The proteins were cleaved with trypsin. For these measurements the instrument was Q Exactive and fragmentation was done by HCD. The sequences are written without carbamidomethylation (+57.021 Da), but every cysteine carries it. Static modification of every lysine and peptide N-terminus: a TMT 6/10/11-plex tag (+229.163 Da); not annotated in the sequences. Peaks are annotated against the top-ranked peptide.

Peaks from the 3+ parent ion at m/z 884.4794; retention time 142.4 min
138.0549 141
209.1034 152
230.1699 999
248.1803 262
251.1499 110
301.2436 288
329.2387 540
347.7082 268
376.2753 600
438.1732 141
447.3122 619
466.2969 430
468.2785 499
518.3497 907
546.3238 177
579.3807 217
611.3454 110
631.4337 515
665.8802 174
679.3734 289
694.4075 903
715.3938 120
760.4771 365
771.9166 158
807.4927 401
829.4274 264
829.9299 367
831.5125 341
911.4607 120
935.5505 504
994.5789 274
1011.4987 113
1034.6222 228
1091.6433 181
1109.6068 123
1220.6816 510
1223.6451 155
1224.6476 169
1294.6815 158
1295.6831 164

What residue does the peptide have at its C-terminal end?
Lysine, written K.

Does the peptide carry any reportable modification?
Modifications to report: none.

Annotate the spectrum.
376.2753 -> y1 +K, 447.3122 -> y2 +A, 518.3497 -> y3 +A, 631.4337 -> y4 +I, 760.4771 -> y5 +E, 831.5125 -> y6 +A, 994.5789 -> y7 +Y, 1109.6068 -> y8 +D, 1223.6451 -> y9 +N, 1294.6815 -> y10 +A, 329.2387 -> b1 +V, 466.2969 -> b2 +H, 579.3807 -> b3 +L, 694.4075 -> b4 +D, 347.7082 -> b4++, 807.4927 -> b5 +I, 935.5505 -> b6 +Q, 468.2785 -> b6++, 1034.6222 -> b7 +V, 1091.6433 -> b8 +G, 546.3238 -> b8++, 1220.6816 -> b9 +E, 679.3734 -> b10++ +H, 771.9166 -> b12++ +AN, 829.4274 -> b13++ +D, 301.2436 -> a1, 209.1034 -> internal HA, 251.1499 -> internal HL, 438.1732 -> internal HAND, 230.1699 -> cleaved tag, 829.9299 -> b13++ iso1, 1224.6476 -> y9 iso1, 1295.6831 -> y10 iso1

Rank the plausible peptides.
VHLDIQVGEHANDYAEIAAK
Certainty: high, 99%

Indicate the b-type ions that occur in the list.
b1, b2, b3, b4, b5, b6, b7, b8, b9, b10, b12 and b13.